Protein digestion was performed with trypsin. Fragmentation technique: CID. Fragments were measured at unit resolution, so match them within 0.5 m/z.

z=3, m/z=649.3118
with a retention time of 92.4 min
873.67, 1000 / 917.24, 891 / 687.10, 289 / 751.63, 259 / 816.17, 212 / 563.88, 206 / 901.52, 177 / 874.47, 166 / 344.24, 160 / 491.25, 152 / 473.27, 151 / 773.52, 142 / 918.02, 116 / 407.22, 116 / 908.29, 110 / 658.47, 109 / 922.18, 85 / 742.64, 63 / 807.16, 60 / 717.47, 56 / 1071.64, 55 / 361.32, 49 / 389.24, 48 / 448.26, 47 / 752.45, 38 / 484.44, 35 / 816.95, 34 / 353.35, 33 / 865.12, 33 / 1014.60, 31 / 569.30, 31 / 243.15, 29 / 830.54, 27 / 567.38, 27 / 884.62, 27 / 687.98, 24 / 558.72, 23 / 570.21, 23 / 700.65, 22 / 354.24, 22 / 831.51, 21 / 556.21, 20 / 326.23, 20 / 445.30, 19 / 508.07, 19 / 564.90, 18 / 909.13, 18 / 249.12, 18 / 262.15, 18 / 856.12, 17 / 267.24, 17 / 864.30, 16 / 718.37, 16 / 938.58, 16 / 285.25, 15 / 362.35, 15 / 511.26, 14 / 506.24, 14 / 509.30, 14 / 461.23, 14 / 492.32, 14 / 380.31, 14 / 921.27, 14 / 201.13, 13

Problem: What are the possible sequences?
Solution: ISDEEGNFSHLAVVGEDK, probability 99%

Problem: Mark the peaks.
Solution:
* 448.26 = y4
* 484.44 = y9++
* 556.21 = b5-H2O
* 558.72 = b10++
* 658.47 = y12++
* 687.10 = y13++
* 717.47 = y7
* 718.37 = y7 isotope
* 751.63 = y14++
* 816.17 = y15++
* 830.54 = y8
* 873.67 = y16++
* 908.29 = y17-H2O++ or y17-NH3++
* 917.24 = y17++

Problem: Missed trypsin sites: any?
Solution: No missed sites.

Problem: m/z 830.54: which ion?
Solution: The peak at m/z 830.54 is assigned to y8, which represents the last 8 residues (LAVVGEDK), charge 1+.

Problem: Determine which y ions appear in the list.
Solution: y4, y7, y8, y9, y12, y13, y14, y15, y16 and y17.

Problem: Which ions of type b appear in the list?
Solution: b10.